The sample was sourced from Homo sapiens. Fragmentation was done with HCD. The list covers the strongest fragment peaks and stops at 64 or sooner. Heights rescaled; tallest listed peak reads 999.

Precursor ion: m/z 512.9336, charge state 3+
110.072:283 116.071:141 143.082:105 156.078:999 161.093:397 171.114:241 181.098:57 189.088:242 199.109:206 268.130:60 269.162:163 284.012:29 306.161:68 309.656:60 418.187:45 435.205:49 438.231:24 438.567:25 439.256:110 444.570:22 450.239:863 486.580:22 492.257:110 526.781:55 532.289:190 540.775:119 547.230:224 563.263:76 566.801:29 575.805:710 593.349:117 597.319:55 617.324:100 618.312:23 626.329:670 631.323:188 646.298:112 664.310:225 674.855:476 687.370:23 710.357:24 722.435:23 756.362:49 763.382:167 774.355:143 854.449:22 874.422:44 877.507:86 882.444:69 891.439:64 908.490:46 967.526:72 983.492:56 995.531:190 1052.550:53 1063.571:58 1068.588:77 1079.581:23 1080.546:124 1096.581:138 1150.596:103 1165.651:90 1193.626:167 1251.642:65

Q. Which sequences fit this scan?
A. TSPTSGEGARPGGIIH
Probability: 99%

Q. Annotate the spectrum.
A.
y1 156.078
y14 3+ 450.239
y12 2+ 575.805
y13 2+ 626.329
y14 2+ 674.855
a2 161.093
immonium H 110.072
b2 189.088
GI internal 171.114
PT internal 199.109
y11 2+ 532.289
y2 269.162
y6 593.349
y9 2+ 439.256
y12 1150.596
y13-H2O 2+ 617.324
y9 877.507
y13 1251.642
b3-H2O 268.130
y11 1063.571
PT-H2O internal 181.098
y12-H2O 2+ 566.801